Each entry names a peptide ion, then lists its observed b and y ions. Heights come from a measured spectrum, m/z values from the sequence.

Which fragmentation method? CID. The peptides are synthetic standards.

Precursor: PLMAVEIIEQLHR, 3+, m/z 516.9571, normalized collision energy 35
175.119 24 y1
211.144 69 b2
213.135 3 y3++
277.164 8 y4++
312.178 55 y2
341.685 46 y5++
342.185 46 b3
398.227 48 y6++
413.222 28 b4
425.262 42 y3
454.769 31 y7++
512.290 1 b5
553.320 62 y4
568.825 76 y9++
604.343 160 y10++
641.333 73 b6
669.864 999 y11++
682.363 119 y5
687.876 35 b12++
726.406 236 y12++
754.417 91 b7
795.447 56 y6
867.501 22 b8
908.531 14 y7
996.543 7 b9
1037.574 7 y8
1124.602 8 b10
1136.642 1 y9
1207.679 1 y10
1237.686 4 b11
1338.720 1 y11

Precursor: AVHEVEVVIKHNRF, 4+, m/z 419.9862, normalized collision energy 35
166.086 54 y1
171.113 35 b2
218.619 3 y3++
219.111 6 b4++
234.466 1 y5+++
268.645 28 b5++
272.161 14 y6+++
287.148 89 y4++
305.184 145 y7+++
308.172 22 b3
322.187 7 y2
333.166 124 b6++
338.207 407 y8+++
351.196 57 y5++
368.885 144 b10+++
381.221 32 y9+++
382.701 78 b7++
407.738 329 y6++
432.235 17 b8++
436.230 35 y3
437.214 62 b4
457.258 999 y11+++
457.272 999 y7++
488.777 15 b9++
502.944 494 y12+++
504.620 46 b13+++
506.806 637 y8++
535.967 220 y13+++
536.283 220 b5
552.824 28 b10++
571.327 178 y9++
573.289 145 y4
620.862 5 y10++
621.354 5 b11++
665.325 245 b6
678.375 2 b12++
685.383 10 y11++
701.384 23 y5
756.426 1 b13++
764.394 71 b7
814.468 3 y6
863.462 6 b8
913.537 1 y7
976.546 5 b9

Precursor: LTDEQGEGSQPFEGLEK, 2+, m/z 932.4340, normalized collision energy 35
276.155 11 y2
330.166 8 b3
389.239 13 y3
446.261 144 y4
459.209 35 b4
474.245 12 y8++
517.761 3 y9++
546.272 1 y10++
575.304 82 y5
587.267 76 b5
610.793 4 y11++
639.304 4 y12++
644.289 22 b6
703.333 39 y13++
722.372 32 y6
767.855 14 y14++
773.331 104 b7
819.425 999 y7
825.368 54 y15++
830.353 31 b8
875.892 9 y16++
917.385 32 b9
947.483 101 y8
1034.515 116 y9
1045.443 305 b10
1091.537 462 y10
1142.496 8 b11
1220.579 87 y11
1277.601 341 y12
1289.564 41 b12
1405.659 62 y13
1418.607 78 b13
1475.629 9 b14
1534.702 13 y14
1588.713 40 b15
1649.729 13 y15
1717.755 38 b16
1750.777 1 y16

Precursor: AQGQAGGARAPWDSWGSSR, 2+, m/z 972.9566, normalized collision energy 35
349.183 5 y3
385.183 3 b4
399.204 7 b9++
406.204 10 y4
434.723 1 b10++
456.220 6 b5
483.249 4 b11++
513.242 4 b6
539.241 3 y9++
570.263 2 b7
576.289 4 b12++
592.284 18 y5
633.802 2 b13++
641.300 6 b8
679.316 915 y6
688.329 4 y12++
716.839 11 y13++
745.350 25 y14++
770.358 6 b15++
780.869 12 y15++
794.343 26 y7
797.401 65 b9
842.385 5 b17++
844.898 5 y16++
868.438 49 b10
873.409 33 y17++
937.438 4 y18++
980.422 4 y8
1077.475 124 y9
1148.512 80 y10
1151.570 23 b12
1266.597 999 b13
1304.613 1 y11
1353.629 23 b14
1375.650 2 y12
1432.672 2 y13
1489.693 2 y14
1539.709 11 b15
1596.730 11 b16
1683.762 5 b17
1770.794 16 b18

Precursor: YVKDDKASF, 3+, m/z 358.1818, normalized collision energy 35
166.086 238 y1
196.121 1 b3++
253.118 107 y2
253.634 107 b4++
263.139 180 b2
284.142 21 y5++
311.148 39 b5++
324.155 37 y3
375.195 25 b6++
391.234 14 b3
405.703 834 y7++
410.714 47 b7++
452.250 51 y4
454.230 242 b8++
455.237 999 y8++
506.261 19 b4
567.277 29 y5
621.288 8 b5
682.304 43 y6
749.383 4 b6
810.399 1 y7

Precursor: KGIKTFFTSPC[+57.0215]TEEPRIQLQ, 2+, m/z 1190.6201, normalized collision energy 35
388.219 2 y3
427.303 107 b4
501.303 9 y4
528.350 25 b5
554.313 1 b10++
634.329 5 b11++
637.314 4 y10++
657.404 39 y5
675.419 68 b6
729.356 8 y12++
749.374 4 b13++
754.457 999 y6
813.895 10 b14++
822.487 172 b7
853.414 11 y14++
862.422 12 b15++
883.500 224 y7
923.535 202 b8
926.949 14 y15++
940.472 41 b16++
977.472 13 y16++
997.014 40 b17++
1010.567 394 b9
1012.542 99 y8
1041.520 224 y17++
1061.043 211 b18++
1098.062 41 y18++
1107.620 16 b10
1113.590 88 y9
1117.586 664 b19++
1126.573 567 y19++
1267.650 31 b11
1273.620 42 y10
1368.698 26 b12
1370.673 901 y11
1457.705 462 y12
1497.741 154 b13
1558.753 407 y13
1626.783 418 b14
1705.821 306 y14
1723.836 4 b15
1852.890 176 y15
1879.937 8 b16
1953.938 171 y16
1993.021 4 b17

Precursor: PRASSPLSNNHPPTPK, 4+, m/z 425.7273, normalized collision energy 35
127.584 1 b2++
147.113 4 y1
173.110 2 y3++
206.619 6 b4++
221.637 2 y4++
226.131 11 y6+++
244.166 11 y2
250.135 56 b5++
254.161 9 b2
264.145 1 y7+++
270.163 50 y5++
298.661 561 b6++
302.159 1 y8+++
325.198 23 b3
331.170 39 y9+++
338.692 9 y6++
345.213 2 y3
355.203 175 b7++
387.863 25 b11+++
395.714 251 y7++
398.719 36 b8++
401.216 884 y11+++
412.230 129 b4
420.214 7 b12+++
430.226 3 y12+++
442.266 5 y4
452.735 96 y8++
455.741 4 b9++
459.237 4 y13+++
486.248 17 b14+++
496.251 999 y9++
499.262 337 b5
512.762 11 b10++
518.599 6 b15+++
534.950 14 y15+++
539.319 67 y5
552.793 246 y10++
581.292 28 b11++
596.315 3 b6
601.320 286 y11++
629.818 2 b12++
644.836 6 y12++
676.378 3 y6
678.344 1 b13++
688.352 1 y13++
709.399 17 b7
723.870 1 y14++
728.868 2 b14++
777.395 1 b15++
790.421 1 y7
796.431 1 b8
910.474 1 b9
991.496 1 y9
1024.517 1 b10

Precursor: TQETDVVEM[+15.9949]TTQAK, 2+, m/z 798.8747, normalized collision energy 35
230.114 42 b2
346.208 74 y3
359.156 119 b3
412.695 3 y7++
447.256 190 y4
460.204 58 b4
462.229 9 y8++
548.304 182 y5
569.276 6 y10++
575.231 147 b5
619.800 22 y11++
674.299 316 b6
684.322 77 y12++
695.339 288 y6
748.351 62 y13++
773.368 329 b7
824.382 853 y7
902.410 104 b8
923.450 999 y8
1022.519 292 y9
1049.446 78 b9
1137.546 305 y10
1150.493 145 b10
1238.593 350 y11
1251.541 89 b11
1367.636 500 y12
1379.599 327 b12
1450.637 120 b13
1495.694 2 y13

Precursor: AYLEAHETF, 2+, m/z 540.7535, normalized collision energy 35
166.086 212 y1
235.108 457 b2
267.121 50 y4++
267.134 50 y2
343.169 2 b6++
348.192 197 b3
367.161 2 y6++
396.177 19 y3
407.690 7 b7++
423.703 371 y7++
458.214 247 b8++
477.234 118 b4
505.235 96 y8++
533.235 76 y4
548.271 8 b5
604.273 227 y5
685.330 52 b6
733.315 625 y6
814.373 94 b7
846.399 999 y7
915.421 888 b8
1009.463 8 y8

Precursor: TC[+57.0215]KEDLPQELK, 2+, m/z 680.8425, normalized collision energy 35
260.197 126 y2
262.086 218 b2
307.679 1 y5++
317.629 1 b5++
364.221 2 y6++
374.171 9 b6++
389.239 44 y3
390.181 79 b3
421.735 5 y7++
422.697 5 b7++
486.256 94 y8++
486.726 94 b8++
517.298 33 y4
519.223 240 b4
550.303 673 y9++
607.790 35 b10++
614.351 999 y5
630.319 252 y10++
634.250 510 b5
727.435 715 y6
747.334 499 b6
842.462 548 y7
844.387 31 b7
971.504 786 y8
972.445 398 b8
1099.599 508 y9
1101.488 236 b9
1214.572 134 b10
1259.630 2 y10

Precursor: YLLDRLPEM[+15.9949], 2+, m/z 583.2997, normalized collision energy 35
166.053 13 y1
277.155 384 b2
295.096 20 y2
387.729 1 b6++
390.239 55 b3
392.149 579 y3
436.255 16 b7++
445.226 154 y7++
500.777 40 b8++
501.768 54 y8++
505.233 149 y4
505.266 149 b4
661.334 188 y5
661.367 188 b5
774.451 690 b6
776.361 320 y6
871.504 63 b7
889.445 999 y7
1000.546 165 b8
1002.529 26 y8